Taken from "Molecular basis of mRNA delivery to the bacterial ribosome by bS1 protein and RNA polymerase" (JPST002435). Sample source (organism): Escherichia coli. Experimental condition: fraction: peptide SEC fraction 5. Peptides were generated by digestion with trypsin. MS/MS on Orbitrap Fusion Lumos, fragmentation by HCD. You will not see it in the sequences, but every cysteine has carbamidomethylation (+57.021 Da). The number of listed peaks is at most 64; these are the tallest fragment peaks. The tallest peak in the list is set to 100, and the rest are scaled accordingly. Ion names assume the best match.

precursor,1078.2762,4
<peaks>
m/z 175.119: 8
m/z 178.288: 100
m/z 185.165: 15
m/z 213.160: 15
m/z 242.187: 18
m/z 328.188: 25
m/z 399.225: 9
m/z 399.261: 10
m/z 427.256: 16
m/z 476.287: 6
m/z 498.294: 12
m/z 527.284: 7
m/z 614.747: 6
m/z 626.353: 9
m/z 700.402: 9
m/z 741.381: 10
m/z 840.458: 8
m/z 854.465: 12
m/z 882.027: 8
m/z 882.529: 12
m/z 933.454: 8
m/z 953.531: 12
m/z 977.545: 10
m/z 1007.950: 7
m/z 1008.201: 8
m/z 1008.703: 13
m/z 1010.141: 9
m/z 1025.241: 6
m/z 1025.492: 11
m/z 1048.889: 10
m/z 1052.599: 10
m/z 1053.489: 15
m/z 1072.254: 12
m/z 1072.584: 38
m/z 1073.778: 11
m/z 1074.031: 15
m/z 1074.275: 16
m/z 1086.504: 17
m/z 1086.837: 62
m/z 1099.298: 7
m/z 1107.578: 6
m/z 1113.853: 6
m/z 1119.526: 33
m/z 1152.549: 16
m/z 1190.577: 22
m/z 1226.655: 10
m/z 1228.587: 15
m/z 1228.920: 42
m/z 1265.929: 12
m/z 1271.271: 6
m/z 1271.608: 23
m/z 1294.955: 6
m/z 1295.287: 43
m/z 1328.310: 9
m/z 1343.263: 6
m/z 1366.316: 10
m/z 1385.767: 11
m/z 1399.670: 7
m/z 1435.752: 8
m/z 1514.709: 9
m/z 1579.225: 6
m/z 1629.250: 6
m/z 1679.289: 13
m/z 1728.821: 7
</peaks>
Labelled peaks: nothing assigned
Proposed peptides: unassigned